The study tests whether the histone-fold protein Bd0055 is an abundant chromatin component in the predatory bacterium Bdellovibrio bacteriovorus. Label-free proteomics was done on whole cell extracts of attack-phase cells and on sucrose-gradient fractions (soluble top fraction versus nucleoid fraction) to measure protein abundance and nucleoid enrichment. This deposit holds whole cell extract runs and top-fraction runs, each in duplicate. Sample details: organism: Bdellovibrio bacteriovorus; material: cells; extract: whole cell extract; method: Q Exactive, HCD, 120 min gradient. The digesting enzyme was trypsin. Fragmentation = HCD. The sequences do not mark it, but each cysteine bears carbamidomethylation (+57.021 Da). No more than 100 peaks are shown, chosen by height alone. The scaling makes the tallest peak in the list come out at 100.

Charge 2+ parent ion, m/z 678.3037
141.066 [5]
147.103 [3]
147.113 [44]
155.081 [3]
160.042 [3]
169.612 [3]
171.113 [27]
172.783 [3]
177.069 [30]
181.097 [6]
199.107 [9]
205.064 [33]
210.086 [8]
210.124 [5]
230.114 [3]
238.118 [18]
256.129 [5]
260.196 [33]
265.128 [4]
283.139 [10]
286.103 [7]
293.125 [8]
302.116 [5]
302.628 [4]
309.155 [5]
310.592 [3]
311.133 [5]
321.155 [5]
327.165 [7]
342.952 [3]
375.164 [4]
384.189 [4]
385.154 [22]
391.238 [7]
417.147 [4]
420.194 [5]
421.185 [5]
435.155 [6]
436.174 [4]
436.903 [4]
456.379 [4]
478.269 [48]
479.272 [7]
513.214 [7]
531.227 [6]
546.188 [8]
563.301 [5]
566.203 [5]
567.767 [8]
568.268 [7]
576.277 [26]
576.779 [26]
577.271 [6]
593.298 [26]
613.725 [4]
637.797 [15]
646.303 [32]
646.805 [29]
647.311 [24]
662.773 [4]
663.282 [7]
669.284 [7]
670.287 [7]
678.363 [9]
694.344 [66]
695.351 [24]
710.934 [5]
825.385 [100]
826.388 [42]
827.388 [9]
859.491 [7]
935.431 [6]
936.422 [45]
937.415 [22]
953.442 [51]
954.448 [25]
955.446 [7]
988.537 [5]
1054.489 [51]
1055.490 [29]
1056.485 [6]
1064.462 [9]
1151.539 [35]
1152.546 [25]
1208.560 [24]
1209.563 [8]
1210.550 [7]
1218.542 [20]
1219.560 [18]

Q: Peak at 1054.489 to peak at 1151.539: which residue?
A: Taking the difference yields 97.050, in agreement with proline (P), residue mass 97.053.

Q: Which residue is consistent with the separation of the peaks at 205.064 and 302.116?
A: Between the peaks lies a gap of 97.052, matching proline (P), for which the residue mass is 97.053.

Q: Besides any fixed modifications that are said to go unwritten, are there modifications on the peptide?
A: Yep: oxidation on M1.

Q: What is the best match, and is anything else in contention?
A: {"M[+15.9949]GPTQMTDSMIK": "99%"}

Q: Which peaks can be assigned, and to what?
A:
- 825.385: y7
- 694.344: y6
- 1054.489: y9
- 953.442: y8
- 478.269: y4
- 936.422: y8-NH3
- 147.113: y1
- 826.388: y7 13C
- 1151.539: y10
- 260.196: y2
- 205.064: b2
- 646.303: precursor-CH4SO++
- 177.069: a2
- 646.805: precursor-CH4SO++ 13C
- 1055.490: y9 13C
- 171.113: PT-CO internal
- 593.298: y5
- 576.277: y10++
- 576.779: y10++ 13C
- 954.448: y8 13C
- 1152.546: y10 13C
- 647.311: precursor-CH4SO++ 13C2
- 695.351: y6 13C
- 1208.560: y11
- 385.154: b4-H2O
- 238.118: b3-CH4SO
- 827.388: y7 13C2
- 199.107: PT internal
- 567.767: y10-NH3++
- 1209.563: y11 13C
- 568.268: y10-NH3++ 13C
- 513.214: b5-H2O
- 479.272: y4 13C
- 327.165: PTQ internal
- 955.446: y8 13C2
- 391.238: y3
- 1056.485: y9 13C2
- 935.431: y8-H2O
- 435.155: MTDS internal
- 531.227: b5
- 181.097: PT-H2O internal
- 141.066: b2-CH4SO
- 256.129: GPT internal
- 302.116: b3
- 309.155: PTQ-H2O internal
- 384.189: GPTQ internal
- 230.114: TQ internal
- 155.081: GP internal

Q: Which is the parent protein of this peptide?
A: Acetyl-CoA acetyltransferase (AZI87_11540, A0A162G7H5, Bdellovibrio bacteriovorus), residues 134 to 145 (shared; other genes: 2).

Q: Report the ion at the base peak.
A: m/z 825.385 is labelled y7, which refers to the last 7 residues (MTDSMIK), charge 1+.